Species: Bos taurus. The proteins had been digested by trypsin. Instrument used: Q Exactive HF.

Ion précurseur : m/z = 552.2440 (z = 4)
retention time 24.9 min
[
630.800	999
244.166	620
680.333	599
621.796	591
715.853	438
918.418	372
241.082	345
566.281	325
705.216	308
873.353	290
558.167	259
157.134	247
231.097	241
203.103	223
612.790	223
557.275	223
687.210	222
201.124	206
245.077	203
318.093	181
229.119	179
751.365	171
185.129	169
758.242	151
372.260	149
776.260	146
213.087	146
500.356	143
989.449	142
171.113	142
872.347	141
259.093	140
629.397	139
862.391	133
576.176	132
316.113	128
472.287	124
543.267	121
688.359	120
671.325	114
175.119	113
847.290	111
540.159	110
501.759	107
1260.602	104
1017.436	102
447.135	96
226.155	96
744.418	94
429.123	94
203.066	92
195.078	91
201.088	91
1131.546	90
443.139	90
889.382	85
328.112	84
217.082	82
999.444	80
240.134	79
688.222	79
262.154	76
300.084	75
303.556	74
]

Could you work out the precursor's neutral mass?
Taking the proton mass 1.00728 off the m/z and then multiplying by 4 gives 2204.947 Da.

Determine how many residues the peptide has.
It contains 19 residues.

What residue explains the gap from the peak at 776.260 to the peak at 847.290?
With a residue mass of 71.037, alanine (A) matches the gap of 71.030.

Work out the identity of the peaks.
171.113: internal-AV
201.088: internal-EA
201.124: internal-VE-28
203.066: internal-SD
217.082: internal-ES
226.155: y2-18
229.119: internal-VE
231.097: a2
241.082: b2-18
244.166: y2
245.077: internal-DE
259.093: b2
300.084: internal-SDD-18
316.113: internal-DEA
318.093: internal-SDD
328.112: b3-18
372.260: y3
443.139: b4-18
447.135: internal-ESDD
500.356: y4
501.759: y8(2+)
557.275: y9-18(2+)
558.167: b5-18
566.281: y9(2+)
576.176: b5
621.796: y10-18(2+)
629.397: y5
630.800: y10(2+)
671.325: y11-18(2+)
680.333: y11(2+)
687.210: b6-18
705.216: b6
715.853: y12(2+)
744.418: y6
751.365: y13(2+)
758.242: b7-18
776.260: b7
847.290: b8
1131.546: y9
1260.602: y10

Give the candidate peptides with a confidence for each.
EESDDEAAVEEEEDEKKPK [very strong]

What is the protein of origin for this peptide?
Endoplasmin (HSP90B1, Q95M18), residues 304 to 322.

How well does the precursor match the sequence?
Expected m/z 552.2434; deviation +1.1 ppm.